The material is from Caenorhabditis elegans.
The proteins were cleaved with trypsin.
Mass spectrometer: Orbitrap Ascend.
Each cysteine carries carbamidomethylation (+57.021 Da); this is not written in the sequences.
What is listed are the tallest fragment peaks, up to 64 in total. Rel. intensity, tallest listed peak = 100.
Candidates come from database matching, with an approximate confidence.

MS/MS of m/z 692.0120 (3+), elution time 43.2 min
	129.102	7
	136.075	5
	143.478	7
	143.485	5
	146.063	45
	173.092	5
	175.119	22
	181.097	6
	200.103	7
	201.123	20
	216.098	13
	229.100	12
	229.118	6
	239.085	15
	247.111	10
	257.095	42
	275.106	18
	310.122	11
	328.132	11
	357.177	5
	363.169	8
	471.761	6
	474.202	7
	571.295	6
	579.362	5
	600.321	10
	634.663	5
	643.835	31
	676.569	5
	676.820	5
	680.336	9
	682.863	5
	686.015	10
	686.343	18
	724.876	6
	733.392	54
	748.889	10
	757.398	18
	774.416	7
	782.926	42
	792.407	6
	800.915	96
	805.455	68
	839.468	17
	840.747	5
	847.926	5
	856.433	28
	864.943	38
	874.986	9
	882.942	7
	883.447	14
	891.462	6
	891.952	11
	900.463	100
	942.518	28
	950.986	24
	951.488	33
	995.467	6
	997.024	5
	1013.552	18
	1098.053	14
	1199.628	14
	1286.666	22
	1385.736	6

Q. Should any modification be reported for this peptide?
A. Yes. Reportable: an acetaldehyde adduct on the N-terminus and oxidation on M1.

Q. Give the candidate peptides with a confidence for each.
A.
* [Delta:H(2)C(2)]-M[Oxidation]TAQSQVSWAHPEYIKR 90%

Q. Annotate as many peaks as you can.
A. 136.075 is immonium Y, 146.063 is a1, 173.092 is internal TA, 175.119 is y1, 200.103 is internal AQ, 216.098 is internal QS, 247.111 is a2, 257.095 is b2-18, 275.106 is b2, 328.132 is b3-18, 471.761 is y7^2+, 474.202 is b4, 579.362 is y4, 600.321 is y9^2+, 643.835 is y10^2+, 748.889 is y12-17^2+, 757.398 is y12^2+, 792.407 is y13-17^2+, 800.915 is y13^2+, 805.455 is y6, 856.433 is y14-17^2+, 864.943 is y14^2+, 891.462 is y15-18^2+, 891.952 is y15-17^2+, 900.463 is y15^2+, 942.518 is y7, 950.986 is y16^2+, 951.488 is y16^2+ 13C, 1013.552 is y8, 1199.628 is y9, 1286.666 is y10, 1385.736 is y11

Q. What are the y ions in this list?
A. y1, y4, y6, y7, y8, y9, y10, y11, y12, y13, y14, y15 and y16.

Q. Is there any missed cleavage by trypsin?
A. The sequence shows 1: after K16.

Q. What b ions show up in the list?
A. b2 and b4.

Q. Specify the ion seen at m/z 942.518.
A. The annotation at m/z 942.518 is y7, which stands for the last 7 residues (HPEYIKR), charge 1+.